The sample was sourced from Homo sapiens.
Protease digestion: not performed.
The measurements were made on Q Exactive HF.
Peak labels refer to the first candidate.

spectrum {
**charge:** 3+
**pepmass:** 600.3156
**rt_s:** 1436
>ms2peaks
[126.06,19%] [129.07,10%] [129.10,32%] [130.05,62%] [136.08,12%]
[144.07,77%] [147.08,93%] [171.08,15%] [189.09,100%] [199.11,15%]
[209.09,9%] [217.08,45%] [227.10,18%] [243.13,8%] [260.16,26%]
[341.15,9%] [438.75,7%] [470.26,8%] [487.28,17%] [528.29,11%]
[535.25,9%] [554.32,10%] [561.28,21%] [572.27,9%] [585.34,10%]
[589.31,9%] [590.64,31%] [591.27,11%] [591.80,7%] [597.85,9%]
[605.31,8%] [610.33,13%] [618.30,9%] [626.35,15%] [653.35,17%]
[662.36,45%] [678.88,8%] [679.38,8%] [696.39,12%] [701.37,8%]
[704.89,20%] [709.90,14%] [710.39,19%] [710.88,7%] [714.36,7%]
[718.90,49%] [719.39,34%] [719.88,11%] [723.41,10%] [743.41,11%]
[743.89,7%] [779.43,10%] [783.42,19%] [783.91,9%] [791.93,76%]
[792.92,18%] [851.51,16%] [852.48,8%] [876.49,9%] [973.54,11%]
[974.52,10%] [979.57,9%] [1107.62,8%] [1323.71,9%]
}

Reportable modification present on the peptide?
No, nothing to report.

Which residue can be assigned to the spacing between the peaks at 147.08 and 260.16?
The residue mass of leucine or isoleucine (L/I) is 113.08, which matches the gap of 113.08.

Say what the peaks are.
147.08	y1 +Q
260.16	y2 +L
973.54	y8
487.28	y8++
678.88	y11++ +NLR
743.41	y12++ +E
791.93	y13++ +P
528.29	y13+++
217.08	b2 +DT
1323.71	b11
662.36	b11++
129.07	y1-H2O
130.05	y1-NH3
243.13	y2-NH3
783.42	y13-NH3++
653.35	b11-H2O++
189.09	a2
199.11	internal TP
209.09	internal PE-H2O
227.10	internal PE
341.15	internal PEN
723.41	internal PENLRL
679.38	y11++ 13C

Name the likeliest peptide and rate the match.
DTPENLRLKQQSELQ, very strong